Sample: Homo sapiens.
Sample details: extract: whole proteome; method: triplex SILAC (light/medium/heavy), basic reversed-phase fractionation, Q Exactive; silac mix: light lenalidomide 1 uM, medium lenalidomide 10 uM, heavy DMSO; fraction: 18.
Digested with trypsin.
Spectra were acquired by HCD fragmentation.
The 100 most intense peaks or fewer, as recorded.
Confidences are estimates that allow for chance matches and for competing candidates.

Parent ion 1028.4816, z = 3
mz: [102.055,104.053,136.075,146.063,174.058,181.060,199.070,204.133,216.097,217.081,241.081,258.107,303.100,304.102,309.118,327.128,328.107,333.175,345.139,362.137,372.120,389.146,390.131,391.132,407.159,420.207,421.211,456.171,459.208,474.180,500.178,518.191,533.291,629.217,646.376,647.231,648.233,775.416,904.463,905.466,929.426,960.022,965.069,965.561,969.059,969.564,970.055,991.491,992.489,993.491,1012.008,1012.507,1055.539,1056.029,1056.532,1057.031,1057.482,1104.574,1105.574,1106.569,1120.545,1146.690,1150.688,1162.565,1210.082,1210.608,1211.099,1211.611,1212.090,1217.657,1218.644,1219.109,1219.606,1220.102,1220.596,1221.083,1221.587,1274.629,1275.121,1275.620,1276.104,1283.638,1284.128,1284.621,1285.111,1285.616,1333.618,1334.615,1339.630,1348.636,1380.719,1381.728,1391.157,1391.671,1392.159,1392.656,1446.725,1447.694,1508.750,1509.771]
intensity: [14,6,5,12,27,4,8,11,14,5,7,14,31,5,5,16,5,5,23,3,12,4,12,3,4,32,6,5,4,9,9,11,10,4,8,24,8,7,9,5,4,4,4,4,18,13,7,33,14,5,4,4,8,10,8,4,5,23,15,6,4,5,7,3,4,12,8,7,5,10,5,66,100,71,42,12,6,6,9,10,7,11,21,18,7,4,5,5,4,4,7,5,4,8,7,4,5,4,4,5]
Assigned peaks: 204.13 y2 | 333.18 y3 | 420.21 y4 | 533.29 y5 | 646.38 y6 | 775.42 y7 | 904.46 y8 | 991.49 y9 | 1104.57 y10 | 1217.66 y11 | 1380.72 y12 | 1012.01 y18++ | 1055.54 y19++ | 1219.11 y22++ | 1283.64 y23++ | 1391.16 y25++ | 174.06 b1 | 303.10 b2 | 390.13 b3 | 518.19 b4 | 647.23 b5 | 1274.63 y23-H2O++ | 372.12 b3-H2O | 500.18 b4-H2O | 629.22 b5-H2O | 146.06 a1 | 362.14 a3 | 199.07 internal ES-H2O | 216.10 internal SQ | 217.08 internal ES | 258.11 internal QE | 327.13 internal ESQ-H2O | 345.14 internal ESQ | 459.21 internal ISEE | 474.18 internal ESQE | 102.06 imm E | 104.05 imm M | 136.08 imm Y | 304.10 b2 iso1 | 391.13 b3 iso1 | 421.21 y4 iso1 | 648.23 b5 iso1 | 905.47 y8 iso1 | 992.49 y9 iso1 | 993.49 y9 iso2 | 1012.51 y18++ iso1 | 1105.57 y10 iso1 | 1106.57 y10 iso2 | 1219.61 y22++ iso1 | 1220.10 y22++ iso2 | 1220.60 y22++ iso3 | 1275.12 y23-H2O++ iso1 | 1275.62 y23-H2O++ iso2 | 1381.73 y12 iso1
Call: (ac)-MESQEPTESSQNGKQYIISEELISEGK
Posterior probability: 99%
Formula: C129H207N33O52S; Theoretical neutral mass: 3082.4289 Da; Error: -1.9 ppm; Matched intensity: 73%; Source protein: ADP-sugar pyrophosphatase (NUDT5, Q9UKK9); Residues: 1-27; Taxon: Homo sapiens; Residues whose order the peaks leave open: P6-E8, S10-Q15, G26-K27